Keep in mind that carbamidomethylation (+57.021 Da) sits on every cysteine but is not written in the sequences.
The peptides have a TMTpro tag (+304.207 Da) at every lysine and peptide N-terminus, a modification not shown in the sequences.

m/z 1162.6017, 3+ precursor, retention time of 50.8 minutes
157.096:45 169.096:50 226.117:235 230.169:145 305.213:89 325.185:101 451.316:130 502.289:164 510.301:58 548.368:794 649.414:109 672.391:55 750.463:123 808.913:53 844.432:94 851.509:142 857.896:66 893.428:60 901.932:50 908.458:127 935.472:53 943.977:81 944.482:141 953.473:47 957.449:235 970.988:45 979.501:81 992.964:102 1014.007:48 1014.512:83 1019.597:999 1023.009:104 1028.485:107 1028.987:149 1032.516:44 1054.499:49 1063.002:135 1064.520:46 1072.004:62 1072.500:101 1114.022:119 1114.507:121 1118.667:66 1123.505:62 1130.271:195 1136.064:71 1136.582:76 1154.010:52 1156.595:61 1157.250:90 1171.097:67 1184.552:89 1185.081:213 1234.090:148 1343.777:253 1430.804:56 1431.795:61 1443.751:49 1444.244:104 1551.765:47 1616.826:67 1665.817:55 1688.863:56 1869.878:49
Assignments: 451.316 y1 +K; 548.368 y2 +P; 649.414 y3 +T; 750.463 y4 +T; 851.509 y5 +T; 1019.597 y7 +PA; 510.301 y7++; 1118.667 y8 +V; 1343.777 y10 +PQ; 672.391 y10++; 1430.804 y11 +S; 1443.751 y26++; 1054.499 b7; 857.896 b14++; 893.428 b15++ +A; 957.449 b16++ +Q; 992.964 b17++ +A; 1028.485 b18++ +A; 1072.004 b19++ +S; 1184.552 b21++ +PQ; 1234.090 b22++ +V; 502.289 b3-H3PO4; 1616.826 b14-H3PO4; 808.913 b14-H3PO4++; 844.432 b15-H3PO4++; 908.458 b16-H3PO4++; 943.977 b17-H3PO4++; 979.501 b18-H3PO4++; 1023.009 b19-H3PO4++; 1063.002 b19-H2O++; 1156.595 p-H2O+++; 169.096 int. PA; 226.117 int. PQ; 325.185 int. PQV; 305.213 intact tag; 944.482 b17-H3PO4++ isotope; 1028.987 b18++ isotope; 1072.500 b19++ isotope; 1431.795 y11 isotope; 1444.244 y26++ isotope
Putative peptide: GAS[Phospho]PNRSTSVSSQAAQAASPQVPATTTPK - 95%
Formula: C131[13C]14H244N39[15N]4O53P
Calculated monoisotopic mass: 3484.7808 Da
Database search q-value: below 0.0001
Protein: Dystonin (DST, Q03001)
Protein positions: 7414-7442
Organism: Homo sapiens
Neutral mass: 3484.783 Da

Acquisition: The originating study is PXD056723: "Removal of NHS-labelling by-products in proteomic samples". Organisms in this study: Homo sapiens and Bos taurus. Sample details: strain: Expi293; material: cell line tryptic peptides; treatment: pooled quench conditions; extract: phosphopeptide enriched (Zr IMAC); pooled channels: Tris, hydroxylamine, methylamine quench. The digestion used trypsin. The peptide ions were fragmented by HCD; the mass spectrometer was Orbitrap Ascend.